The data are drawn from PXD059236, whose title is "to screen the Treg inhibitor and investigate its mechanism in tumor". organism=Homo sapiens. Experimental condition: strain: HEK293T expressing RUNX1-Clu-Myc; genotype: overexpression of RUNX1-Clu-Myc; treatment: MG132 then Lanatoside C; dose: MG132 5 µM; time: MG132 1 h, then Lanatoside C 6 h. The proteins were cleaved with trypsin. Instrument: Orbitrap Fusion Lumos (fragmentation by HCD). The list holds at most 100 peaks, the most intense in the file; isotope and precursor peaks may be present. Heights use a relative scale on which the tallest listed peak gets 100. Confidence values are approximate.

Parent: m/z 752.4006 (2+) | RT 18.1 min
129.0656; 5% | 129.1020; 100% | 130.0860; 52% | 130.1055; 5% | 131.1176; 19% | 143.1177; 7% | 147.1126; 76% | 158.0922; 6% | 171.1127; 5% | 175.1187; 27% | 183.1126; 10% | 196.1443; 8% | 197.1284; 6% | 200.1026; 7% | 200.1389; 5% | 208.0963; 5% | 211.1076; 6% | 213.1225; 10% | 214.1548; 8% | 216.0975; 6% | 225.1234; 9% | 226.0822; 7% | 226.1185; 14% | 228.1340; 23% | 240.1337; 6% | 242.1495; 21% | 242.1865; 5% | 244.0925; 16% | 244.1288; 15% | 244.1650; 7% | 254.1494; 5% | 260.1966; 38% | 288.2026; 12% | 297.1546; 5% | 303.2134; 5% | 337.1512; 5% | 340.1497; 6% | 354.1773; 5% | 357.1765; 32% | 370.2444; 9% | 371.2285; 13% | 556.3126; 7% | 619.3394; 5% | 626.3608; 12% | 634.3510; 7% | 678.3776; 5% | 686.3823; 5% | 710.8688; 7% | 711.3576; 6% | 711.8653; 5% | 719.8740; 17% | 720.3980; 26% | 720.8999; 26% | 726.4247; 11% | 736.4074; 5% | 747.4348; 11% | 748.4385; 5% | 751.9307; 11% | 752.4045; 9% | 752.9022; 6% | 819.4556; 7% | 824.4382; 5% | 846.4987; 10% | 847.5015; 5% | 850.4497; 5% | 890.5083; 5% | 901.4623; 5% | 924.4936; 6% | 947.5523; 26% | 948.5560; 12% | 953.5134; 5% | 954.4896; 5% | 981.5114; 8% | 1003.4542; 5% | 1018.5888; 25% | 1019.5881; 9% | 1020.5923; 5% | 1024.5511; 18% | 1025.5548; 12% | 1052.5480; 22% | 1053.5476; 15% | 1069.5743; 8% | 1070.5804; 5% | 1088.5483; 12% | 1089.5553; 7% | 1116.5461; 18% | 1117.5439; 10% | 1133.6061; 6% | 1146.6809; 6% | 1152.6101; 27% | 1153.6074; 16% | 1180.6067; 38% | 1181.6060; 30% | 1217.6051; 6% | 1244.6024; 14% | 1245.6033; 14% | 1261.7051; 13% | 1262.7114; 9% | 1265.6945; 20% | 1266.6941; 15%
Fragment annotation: 129.1020 y1-H2O | 147.1126 y1 | 130.0860 y1-NH3 | 260.1966 y2 | 1180.6067 b11-CH4SO | 357.1765 b3 | 1181.6060 b11-CH4SO isotope | 720.3980 p-CH4SO^2 | 720.8999 p-CH4SO^2 isotope | 228.1340 b2 | 1052.5480 b10-CH4SO | 1116.5461 b10 | 1053.5476 b10-CH4SO isotope | 1244.6024 b11 | 1245.6033 b11 isotope | 371.2285 y3-NH3 | 626.3608 b5 | 1088.5483 a10 | 1117.5439 b10 isotope | 752.4045 p^2 | 370.2444 y3-H2O | 981.5114 b9-CH4SO | 1089.5553 a10 isotope | 752.9022 p^2 isotope | 924.4936 b8-CH4SO | 211.1076 b2-NH3 | 340.1497 b3-NH3 | 216.0975 int(SGA) | 686.3823 y7-CH4SO | 242.1865 y2-H2O | 200.1389 a2 | 736.4074 b6-H2O | 901.4623 b7 | 130.1055 y1-H2O isotope
Match: INEIRQM[+15.9949]SGAQIK
Certainty: 99%
Runners-up: none close
Calculated monoisotopic mass: 1502.7875 Da
Intensity explained: 51%
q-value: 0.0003
Order taken from the database: I1-N2, I4-R5, Q6-M7, S8-A10